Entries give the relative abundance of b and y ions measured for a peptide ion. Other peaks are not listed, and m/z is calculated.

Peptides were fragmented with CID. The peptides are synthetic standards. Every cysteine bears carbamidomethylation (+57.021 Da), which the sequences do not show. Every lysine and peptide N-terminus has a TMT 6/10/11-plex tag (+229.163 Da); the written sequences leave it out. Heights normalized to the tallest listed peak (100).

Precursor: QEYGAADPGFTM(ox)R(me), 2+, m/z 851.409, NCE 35
```
  358.229	1 (b1)
  487.271	3 (b2)
  650.335	2 (b3)
  707.356	1 (b4)
  738.360	67 (y6)
  778.393	3 (b5)
  964.457	100 (b7)
  1215.546	1 (y11)
```

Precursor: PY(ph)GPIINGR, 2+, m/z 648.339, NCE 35
```
  230.137	40 (y4^2+)
  232.140	12 (y2)
  286.679	2 (y5^2+)
  327.223	1 (b1)
  346.183	33 (y3)
  363.716	2 (y7^2+)
  459.267	70 (y4)
  485.231	2 (y8^2+)
  570.253	60 (b2)
  572.352	13 (y5)
  627.274	40 (b3)
  669.404	20 (y6)
  724.327	6 (b4)
  726.426	22 (y7)
  837.411	100 (b5)
  950.495	70 (b6)
  969.455	11 (y8)
  1064.538	27 (b7)
  1121.559	31 (b8)
```

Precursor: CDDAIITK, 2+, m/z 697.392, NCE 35
```
  352.249	1 (y4^2+)
  376.276	19 (y1)
  390.201	8 (b1)
  477.323	33 (y2)
  505.228	34 (b2)
  590.407	33 (y3)
  620.255	100 (b3)
  691.292	10 (b4)
  703.492	6 (y4)
  774.529	79 (y5)
  804.376	32 (b5)
  889.556	34 (y6)
  917.460	14 (b6)
  1004.583	10 (y7)
  1018.508	4 (b7)
```

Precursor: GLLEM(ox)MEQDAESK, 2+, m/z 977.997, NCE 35
```
  287.192	4 (b1)
  376.276	10 (y1)
  400.276	14 (b2)
  463.308	39 (y2)
  513.360	20 (b3)
  592.350	12 (y3)
  642.402	40 (b4)
  663.387	100 (y4)
  778.414	14 (y5)
  789.438	6 (b5)
  906.473	20 (y6)
  920.478	9 (b6)
  1035.516	16 (y7)
  1049.521	13 (b7)
  1166.556	20 (y8)
  1177.579	6 (b8)
  1292.606	49 (b9)
  1313.591	12 (y9)
  1363.644	5 (b10)
  1442.634	9 (y10)
  1492.686	18 (b11)
  1555.718	7 (y11)
  1579.718	3 (b12)
  1668.802	1 (y12)
```

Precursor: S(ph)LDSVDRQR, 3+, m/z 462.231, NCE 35
```
  175.119	2 (y1)
  230.143	19 (y3^2+)
  303.178	2 (y2)
  337.191	1 (y5^2+)
  380.707	100 (y6^2+)
  397.169	3 (b1)
  438.220	2 (y7^2+)
  494.762	8 (y8^2+)
  541.758	1 (b7^2+)
  605.787	3 (b8^2+)
  625.280	20 (b3)
  926.407	3 (b6)
```

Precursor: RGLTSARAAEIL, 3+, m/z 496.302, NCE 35
```
  245.186	1 (y2)
  329.216	1 (b4^2+)
  372.224	5 (y7^2+)
  372.732	3 (b5^2+)
  386.271	1 (b1)
  408.250	3 (b6^2+)
  443.293	16 (b2)
  486.301	7 (b7^2+)
  521.820	1 (b8^2+)
  557.338	5 (b9^2+)
  621.859	100 (b10^2+)
  657.424	4 (b4)
  678.401	58 (b11^2+)
  830.473	1 (y8)
```

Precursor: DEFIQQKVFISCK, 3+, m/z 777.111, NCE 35
```
  345.197	20 (b1)
  376.276	9 (y1)
  474.240	17 (b2)
  536.306	15 (y2)
  621.308	21 (b3)
  623.338	64 (y3)
  670.412	19 (y7^2+)
  674.387	100 (b7^2+)
  723.922	98 (b8^2+)
  734.392	41 (b4)
  736.422	46 (y4)
  797.456	79 (b9^2+)
  798.471	31 (y9^2+)
  853.998	61 (b10^2+)
  855.013	32 (y10^2+)
  862.451	15 (b5)
  883.491	66 (y5)
  897.514	18 (b11^2+)
  928.547	37 (y11^2+)
  977.529	7 (b12^2+)
  982.559	31 (y6)
  990.509	12 (b6)
  993.068	53 (y12^2+)
  1339.817	3 (y7)
  1347.767	2 (b7)
  1446.836	3 (b8)
  1593.904	2 (b9)
  1595.934	1 (y9)
  1706.988	2 (b10)
  1794.020	1 (b11)
```

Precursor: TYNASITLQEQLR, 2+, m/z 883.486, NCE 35
```
  288.203	4 (y2)
  331.218	35 (b1)
  416.262	57 (y3)
  494.281	26 (b2)
  500.793	4 (y8^2+)
  544.309	2 (y9^2+)
  545.304	28 (y4)
  579.828	2 (y10^2+)
  608.324	78 (b3)
  673.363	37 (y5)
  679.361	61 (b4)
  718.381	6 (y12^2+)
  766.393	100 (b5)
  786.447	41 (y6)
  887.495	20 (y7)
  980.525	76 (b7)
  1000.579	35 (y8)
  1087.611	96 (y9)
  1093.609	35 (b8)
  1158.648	52 (y10)
  1221.668	31 (b9)
  1272.691	59 (y11)
  1350.710	63 (b10)
  1435.754	67 (y12)
  1478.769	15 (b11)
  1591.853	39 (b12)
```

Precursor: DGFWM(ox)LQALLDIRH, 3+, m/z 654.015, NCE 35
```
  312.178	10 (y2)
  345.197	5 (b1)
  383.732	10 (y6^2+)
  419.251	5 (y7^2+)
  425.262	55 (y3)
  483.280	5 (y8^2+)
  540.289	50 (y4)
  549.287	17 (b3)
  706.379	21 (y11^2+)
  735.366	24 (b4)
  766.457	45 (y6)
  779.914	2 (y12^2+)
  837.494	60 (y7)
  882.402	57 (b5)
  902.984	100 (b13^2+)
  965.553	17 (y8)
  995.486	12 (b6)
  1078.637	5 (y9)
  1123.544	7 (b7)
  1194.582	5 (b8)
```

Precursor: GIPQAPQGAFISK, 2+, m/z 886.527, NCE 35
```
  287.192	21 (b1)
  376.276	10 (y1)
  400.276	59 (b2)
  463.308	22 (y2)
  497.328	1 (b3)
  538.819	4 (y8^2+)
  574.337	4 (y9^2+)
  576.392	12 (y3)
  625.387	31 (b4)
  686.893	23 (y11^2+)
  696.424	42 (b5)
  723.460	18 (y4)
  743.435	2 (y12^2+)
  793.477	2 (b6)
  794.497	6 (y5)
  851.519	17 (y6)
  921.536	5 (b7)
  978.557	3 (b8)
  979.577	5 (y7)
  1049.594	7 (b9)
  1076.630	100 (y8)
  1147.667	22 (y9)
  1196.662	8 (b10)
  1275.726	2 (y10)
  1309.747	10 (b11)
  1372.779	100 (y11)
  1396.779	4 (b12)
  1485.863	1 (y12)
```

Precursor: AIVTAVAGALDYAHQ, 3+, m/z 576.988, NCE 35
```
  284.135	28 (y2)
  301.207	3 (b1)
  317.135	4 (y5^2+)
  355.172	22 (y3)
  373.677	1 (y6^2+)
  409.196	1 (y7^2+)
  414.291	8 (b2)
  437.706	10 (y8^2+)
  473.225	23 (y9^2+)
  513.360	10 (b3)
  518.236	51 (y4)
  522.759	13 (y10^2+)
  558.278	22 (y11^2+)
  608.801	1 (y12^2+)
  614.407	3 (b4)
  633.263	100 (y5)
  658.336	10 (y13^2+)
  685.445	44 (b5)
  714.878	5 (y14^2+)
  746.347	62 (y6)
  784.513	24 (b6)
  791.943	69 (b14^2+)
  817.384	15 (y7)
  855.550	8 (b7)
  874.405	63 (y8)
  912.572	3 (b8)
  945.442	10 (y9)
  983.609	5 (b9)
  1211.720	1 (b11)
```

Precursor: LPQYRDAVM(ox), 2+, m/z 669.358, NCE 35
```
  265.122	1 (y2)
  343.254	66 (b1)
  444.269	7 (b5^2+)
  498.234	5 (y8^2+)
  501.782	78 (b6^2+)
  537.301	16 (b7^2+)
  568.366	6 (b3)
  586.835	78 (b8^2+)
  607.287	1 (y5)
  731.429	4 (b4)
  770.350	4 (y6)
  887.530	1 (b5)
  898.409	1 (y7)
  995.461	100 (y8)
  1002.557	2 (b6)
  1073.594	3 (b7)
  1172.662	7 (b8)
```